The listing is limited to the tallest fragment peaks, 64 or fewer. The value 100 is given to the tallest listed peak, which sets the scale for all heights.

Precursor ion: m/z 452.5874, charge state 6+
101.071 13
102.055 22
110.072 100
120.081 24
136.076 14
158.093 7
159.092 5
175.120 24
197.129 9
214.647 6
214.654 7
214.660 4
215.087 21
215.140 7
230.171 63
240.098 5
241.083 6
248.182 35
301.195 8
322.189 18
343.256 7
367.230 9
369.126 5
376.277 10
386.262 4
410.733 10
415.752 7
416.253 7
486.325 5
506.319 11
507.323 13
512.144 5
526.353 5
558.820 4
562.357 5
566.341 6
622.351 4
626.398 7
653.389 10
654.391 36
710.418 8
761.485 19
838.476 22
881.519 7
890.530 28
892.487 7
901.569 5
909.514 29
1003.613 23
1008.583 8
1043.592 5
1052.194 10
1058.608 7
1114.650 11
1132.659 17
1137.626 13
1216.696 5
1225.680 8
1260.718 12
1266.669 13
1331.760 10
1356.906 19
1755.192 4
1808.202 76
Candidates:
1. QK[TMT6plex]HSQAVEELAEQLEQTK[TMT6plex]R (99%)
Theoretical neutral mass: 2709.4815 Da | Precursor mass error: -0.3 ppm | Intensity explained: 50% | Bonds covered: 14 of 18 | Order not shown by the fragments: Q1-K2, H3-S4, Q16-K18
Identified fragments:
a1+	101.07
imm(E)	102.06
imm(H)	110.07
y1-NH3+	158.09
y1+	175.12
intact tag	230.17
b5-H2O++	410.73
b2+	486.33
y7++	566.34
y8-NH3++	622.35
b4+	710.42
y4+	761.49
b5+	838.48
a6+	881.52
y5+	890.53
b6-NH3+	892.49
b6+	909.51
y6+	1003.61
b7+	1008.58
y7-NH3+	1114.65
b8+	1137.63
y8+	1260.72
b9+	1266.67
y9+	1331.76

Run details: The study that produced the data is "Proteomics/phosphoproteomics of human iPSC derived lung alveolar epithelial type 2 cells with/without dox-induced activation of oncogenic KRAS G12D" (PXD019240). Sample source (organism): Homo sapiens. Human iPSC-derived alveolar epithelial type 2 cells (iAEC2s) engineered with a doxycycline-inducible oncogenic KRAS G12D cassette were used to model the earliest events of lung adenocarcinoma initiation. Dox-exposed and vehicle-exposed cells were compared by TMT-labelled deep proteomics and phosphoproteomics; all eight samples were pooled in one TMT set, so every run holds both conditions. Conditions of this sample: strain: iPSC line with NKX2-1 GFP and SFTPC tdTomato reporters; material: iPSC-derived alveolar epithelial type 2 cells; genotype: doxycycline-inducible KRAS G12D in AAVS1; extract: whole proteome; tmt mix: doxycycline vs vehicle. The protease used was trypsin. Mass spectrometer used: Q Exactive HF-X. The peak lists were processed by MaxQuant, which moves fragments of known charge to their 1+ m/z.